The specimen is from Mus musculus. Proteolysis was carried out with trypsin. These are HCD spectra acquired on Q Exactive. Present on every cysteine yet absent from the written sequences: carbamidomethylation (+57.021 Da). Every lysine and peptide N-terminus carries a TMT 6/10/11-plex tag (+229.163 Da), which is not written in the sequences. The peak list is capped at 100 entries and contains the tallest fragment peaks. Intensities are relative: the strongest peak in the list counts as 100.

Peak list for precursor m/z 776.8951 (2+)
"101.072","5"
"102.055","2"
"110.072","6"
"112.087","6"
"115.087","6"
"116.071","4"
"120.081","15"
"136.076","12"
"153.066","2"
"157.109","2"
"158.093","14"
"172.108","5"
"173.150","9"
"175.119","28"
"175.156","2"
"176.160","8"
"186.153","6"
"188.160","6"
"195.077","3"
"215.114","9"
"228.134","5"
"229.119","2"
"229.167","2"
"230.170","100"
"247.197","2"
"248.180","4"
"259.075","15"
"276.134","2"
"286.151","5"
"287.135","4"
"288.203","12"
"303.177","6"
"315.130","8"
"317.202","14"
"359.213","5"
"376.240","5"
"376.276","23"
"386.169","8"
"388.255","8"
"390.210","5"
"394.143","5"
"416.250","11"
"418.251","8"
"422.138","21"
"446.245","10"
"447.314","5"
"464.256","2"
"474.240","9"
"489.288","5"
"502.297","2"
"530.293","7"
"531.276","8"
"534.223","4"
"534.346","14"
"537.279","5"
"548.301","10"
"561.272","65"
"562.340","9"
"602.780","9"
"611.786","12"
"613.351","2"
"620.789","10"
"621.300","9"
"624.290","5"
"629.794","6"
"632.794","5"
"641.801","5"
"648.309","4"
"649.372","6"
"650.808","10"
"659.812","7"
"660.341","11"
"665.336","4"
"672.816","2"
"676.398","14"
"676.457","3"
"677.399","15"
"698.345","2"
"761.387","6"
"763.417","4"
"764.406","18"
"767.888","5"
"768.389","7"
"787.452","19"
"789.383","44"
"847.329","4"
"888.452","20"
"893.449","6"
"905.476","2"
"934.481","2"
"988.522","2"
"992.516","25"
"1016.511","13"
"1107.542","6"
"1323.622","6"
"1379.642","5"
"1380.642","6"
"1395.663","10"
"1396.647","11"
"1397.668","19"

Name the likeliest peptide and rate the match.
#1 SEDVEVQFSAGR (prob. 99%)

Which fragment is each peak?
230.17 intact tag, 561.27 b(3), 789.38 b(5), 175.12 y(1), 992.52 y(9), 888.45 b(6), 764.41 y(7), 120.08 immonium F, 317.20 b(1), 158.09 y(1)-NH3, 1016.51 b(7), 660.34 b(4), 446.25 b(2), 215.11 y(2)-NH3, 418.25 a(2), 768.39 p-NH3²⁺, 893.45 y(8), 112.09 immonium R-NH3, 1107.54 y(10), 761.39 a(5), 303.18 y(3), 286.15 y(3)-NH3, 767.89 p-H2O²⁺, 390.21 y(4), 537.28 y(5), 101.07 immonium Q, 665.34 y(6), 648.31 y(6)-NH3, 157.11 y(1)-H2O, 988.52 a(7), 102.06 immonium E

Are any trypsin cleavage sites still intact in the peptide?
No site was missed.

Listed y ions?
y1, y3, y4, y5, y6, y7, y8, y9 and y10.